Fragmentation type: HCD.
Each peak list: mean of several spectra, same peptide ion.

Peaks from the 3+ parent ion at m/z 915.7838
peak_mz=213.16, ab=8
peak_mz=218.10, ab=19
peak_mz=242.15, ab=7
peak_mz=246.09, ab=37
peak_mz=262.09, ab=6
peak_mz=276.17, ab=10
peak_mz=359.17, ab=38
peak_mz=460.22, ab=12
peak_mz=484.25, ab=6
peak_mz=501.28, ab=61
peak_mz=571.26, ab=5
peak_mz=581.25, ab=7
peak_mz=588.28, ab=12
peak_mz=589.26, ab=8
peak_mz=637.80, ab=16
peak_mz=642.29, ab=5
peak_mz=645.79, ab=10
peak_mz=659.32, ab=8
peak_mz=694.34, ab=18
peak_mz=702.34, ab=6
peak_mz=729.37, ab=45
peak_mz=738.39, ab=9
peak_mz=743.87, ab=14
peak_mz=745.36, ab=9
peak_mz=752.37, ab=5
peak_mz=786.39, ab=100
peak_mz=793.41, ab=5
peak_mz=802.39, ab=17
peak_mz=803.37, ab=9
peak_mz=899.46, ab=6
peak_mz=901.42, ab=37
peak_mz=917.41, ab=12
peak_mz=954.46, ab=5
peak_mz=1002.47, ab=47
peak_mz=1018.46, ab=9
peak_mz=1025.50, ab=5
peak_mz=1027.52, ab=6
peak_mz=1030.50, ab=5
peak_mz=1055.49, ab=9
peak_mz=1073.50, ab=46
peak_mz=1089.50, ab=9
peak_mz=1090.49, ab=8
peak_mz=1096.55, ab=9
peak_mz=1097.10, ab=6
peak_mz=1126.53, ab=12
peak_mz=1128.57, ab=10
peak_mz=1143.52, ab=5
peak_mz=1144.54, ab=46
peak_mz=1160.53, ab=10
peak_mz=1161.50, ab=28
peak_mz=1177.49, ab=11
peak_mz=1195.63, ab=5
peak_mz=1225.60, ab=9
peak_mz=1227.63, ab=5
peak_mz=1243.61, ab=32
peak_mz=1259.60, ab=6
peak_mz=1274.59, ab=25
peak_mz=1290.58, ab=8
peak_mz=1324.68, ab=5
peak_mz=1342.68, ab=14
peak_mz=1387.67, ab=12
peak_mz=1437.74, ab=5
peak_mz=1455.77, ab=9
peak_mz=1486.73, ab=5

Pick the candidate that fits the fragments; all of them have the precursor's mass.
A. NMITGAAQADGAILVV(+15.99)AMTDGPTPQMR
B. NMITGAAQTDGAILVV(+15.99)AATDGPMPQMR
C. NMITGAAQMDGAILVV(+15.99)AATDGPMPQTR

Choice C, NMITGAAQMDGAILVV(+15.99)AATDGPMPQTR. Matched b and y fragment ions: 11 for A, 6 for B and 18 for C.

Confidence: 0.99
Labelled peaks:
* 213.16 = int LV
* 218.10 = a2
* 242.15 = int GAI
* 246.09 = b2
* 276.17 = y2
* 359.17 = b3
* 460.22 = b4
* 484.25 = y4-NH3
* 501.28 = y4
* 571.26 = b6-NH3
* 588.28 = b6
* 642.29 = b7-NH3
* 659.32 = b7
* 729.37 = y6
* 786.39 = y7
* 901.42 = y8
* 1002.47 = y9
* 1055.49 = y10-H2O
* 1073.50 = y10
* 1126.53 = y11-H2O
* 1144.54 = y11
* 1161.50 = b12
* 1259.60 = y12
* 1274.59 = b13
* 1387.67 = b14
* 1486.73 = b15